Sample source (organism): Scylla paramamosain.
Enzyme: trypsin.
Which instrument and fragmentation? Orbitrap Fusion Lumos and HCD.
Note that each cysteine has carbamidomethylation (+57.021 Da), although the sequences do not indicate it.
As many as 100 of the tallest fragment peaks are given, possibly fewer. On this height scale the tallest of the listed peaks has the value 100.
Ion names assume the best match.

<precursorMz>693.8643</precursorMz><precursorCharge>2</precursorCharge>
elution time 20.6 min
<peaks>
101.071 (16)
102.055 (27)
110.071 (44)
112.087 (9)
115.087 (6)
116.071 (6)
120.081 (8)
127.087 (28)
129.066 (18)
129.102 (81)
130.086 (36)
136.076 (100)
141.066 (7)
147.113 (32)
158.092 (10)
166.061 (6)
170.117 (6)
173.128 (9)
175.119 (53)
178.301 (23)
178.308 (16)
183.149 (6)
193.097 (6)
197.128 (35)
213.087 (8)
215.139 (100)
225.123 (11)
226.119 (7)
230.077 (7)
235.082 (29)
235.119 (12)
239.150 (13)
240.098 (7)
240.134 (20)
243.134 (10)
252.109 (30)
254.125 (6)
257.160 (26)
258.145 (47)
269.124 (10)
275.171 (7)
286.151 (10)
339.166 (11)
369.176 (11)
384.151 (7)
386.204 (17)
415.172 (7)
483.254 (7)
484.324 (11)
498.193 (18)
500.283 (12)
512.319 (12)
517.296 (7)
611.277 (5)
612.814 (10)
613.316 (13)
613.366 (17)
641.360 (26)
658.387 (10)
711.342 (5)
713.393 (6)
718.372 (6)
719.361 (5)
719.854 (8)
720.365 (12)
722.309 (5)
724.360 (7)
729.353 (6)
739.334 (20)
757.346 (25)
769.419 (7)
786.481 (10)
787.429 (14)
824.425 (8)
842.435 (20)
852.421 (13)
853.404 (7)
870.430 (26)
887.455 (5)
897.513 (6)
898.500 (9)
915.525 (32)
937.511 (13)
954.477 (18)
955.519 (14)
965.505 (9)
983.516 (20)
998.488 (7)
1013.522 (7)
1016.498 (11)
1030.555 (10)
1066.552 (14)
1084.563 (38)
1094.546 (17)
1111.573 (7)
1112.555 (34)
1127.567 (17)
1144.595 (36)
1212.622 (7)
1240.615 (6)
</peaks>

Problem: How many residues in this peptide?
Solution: Its length is 11 residues.

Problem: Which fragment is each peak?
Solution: 147.11 (y1); 275.17 (y2); 517.30 (y4); 786.48 (y6); 915.53 (y7); 1030.56 (y8); 1144.60 (y9); 243.13 (b2); 757.35 (b6); 870.43 (b7); 983.52 (b8); 1112.56 (b9); 1240.62 (b10); 129.10 (y1-H2O); 130.09 (y1-NH3); 257.16 (y2-H2O); 258.15 (y2-NH3); 386.20 (y3-H2O); 897.51 (y7-H2O); 898.50 (y7-NH3); 1013.52 (y8-NH3); 1127.57 (y9-NH3); 225.12 (b2-H2O); 339.17 (b3-H2O); 739.33 (b6-H2O); 852.42 (b7-H2O); 853.40 (b7-NH3); 965.51 (b8-H2O); 483.25 (b8-H2O^2+); 1094.55 (b9-H2O); 102.06 (a1); 215.14 (a2); 729.35 (a6); 842.44 (a7); 955.52 (a8); 1084.56 (a9); 1212.62 (a10); 512.32 (int. ERLL); 101.07 (immonium Q); 112.09 (immonium R-NH3)

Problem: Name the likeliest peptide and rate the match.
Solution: ELNDERLLEQK
Match probability: 99%

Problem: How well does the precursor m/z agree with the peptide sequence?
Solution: We calculate m/z 693.8648, so the error is -0.7 ppm.

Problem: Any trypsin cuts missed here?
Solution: Uncut after R6; total 1.

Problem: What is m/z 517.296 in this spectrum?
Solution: Peak at m/z 517.296, assigned y4: the last 4 residues (LEQK), charge 1+.

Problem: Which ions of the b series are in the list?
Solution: b2, b6, b7, b8, b9 and b10.